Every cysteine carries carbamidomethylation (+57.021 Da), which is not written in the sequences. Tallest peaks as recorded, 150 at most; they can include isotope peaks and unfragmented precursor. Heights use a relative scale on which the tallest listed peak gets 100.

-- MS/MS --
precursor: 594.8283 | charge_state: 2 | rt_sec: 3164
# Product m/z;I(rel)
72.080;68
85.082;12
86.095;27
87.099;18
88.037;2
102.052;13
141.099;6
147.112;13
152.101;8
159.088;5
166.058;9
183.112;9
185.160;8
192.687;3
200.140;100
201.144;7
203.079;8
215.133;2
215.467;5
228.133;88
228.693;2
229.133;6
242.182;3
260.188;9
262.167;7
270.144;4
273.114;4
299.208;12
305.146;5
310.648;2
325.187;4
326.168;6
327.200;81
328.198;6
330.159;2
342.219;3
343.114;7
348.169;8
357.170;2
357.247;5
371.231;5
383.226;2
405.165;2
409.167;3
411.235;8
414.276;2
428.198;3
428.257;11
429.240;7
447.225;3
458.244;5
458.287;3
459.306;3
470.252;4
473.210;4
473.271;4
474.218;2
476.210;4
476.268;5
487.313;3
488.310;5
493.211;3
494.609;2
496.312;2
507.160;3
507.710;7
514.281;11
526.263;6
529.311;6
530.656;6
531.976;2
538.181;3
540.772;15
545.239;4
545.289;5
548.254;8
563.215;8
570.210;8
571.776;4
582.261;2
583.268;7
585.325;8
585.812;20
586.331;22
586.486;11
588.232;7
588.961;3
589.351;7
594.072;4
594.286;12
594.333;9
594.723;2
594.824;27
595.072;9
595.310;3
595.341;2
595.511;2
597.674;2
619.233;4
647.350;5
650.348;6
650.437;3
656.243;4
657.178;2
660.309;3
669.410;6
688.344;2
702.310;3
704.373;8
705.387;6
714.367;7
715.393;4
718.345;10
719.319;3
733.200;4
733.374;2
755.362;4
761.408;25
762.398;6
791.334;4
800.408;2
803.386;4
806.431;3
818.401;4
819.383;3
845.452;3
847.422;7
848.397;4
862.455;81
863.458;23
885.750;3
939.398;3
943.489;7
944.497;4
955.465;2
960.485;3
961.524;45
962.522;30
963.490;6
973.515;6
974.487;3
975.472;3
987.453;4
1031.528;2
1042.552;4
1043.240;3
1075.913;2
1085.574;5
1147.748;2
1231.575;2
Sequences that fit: {"NLVTGDISELK": "very high"}
Monoisotopic mass: 1187.6398 Da
Precursor mass error: +1.9 ppm
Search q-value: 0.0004
Residues the ladder does not order: N1-L2, E9-L10
Peak annotations: immonium V 72.08 | immonium L/I 86.10 | y1 147.11 | a2 200.14 | a2 iso1 201.14 | b2 228.13 | y2-H2O 242.18 | a3 299.21 | b3 327.20 | y3-H2O 371.23 | b4 428.26 | y4 476.27 | b6-NH3 583.27 | parent-H2O++ 585.81 | y5 589.35 | parent++ 594.82 | y6 704.37 | y7 761.41 | b8 800.41 | y8 862.46 | y8 iso1 863.46 | y9-H2O 943.49 | y9-H2O iso1 944.50 | y9 961.52 | y9 iso1 962.52 | b10 1042.55

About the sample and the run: The biological material was derived from Morus alba. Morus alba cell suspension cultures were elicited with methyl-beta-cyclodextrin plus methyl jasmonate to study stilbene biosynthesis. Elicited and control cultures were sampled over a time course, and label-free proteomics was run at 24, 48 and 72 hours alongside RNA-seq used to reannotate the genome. The sample was digested using trypsin. Instrument: 6550 iFunnel Q-TOF LC/MS; fragmentation: CID.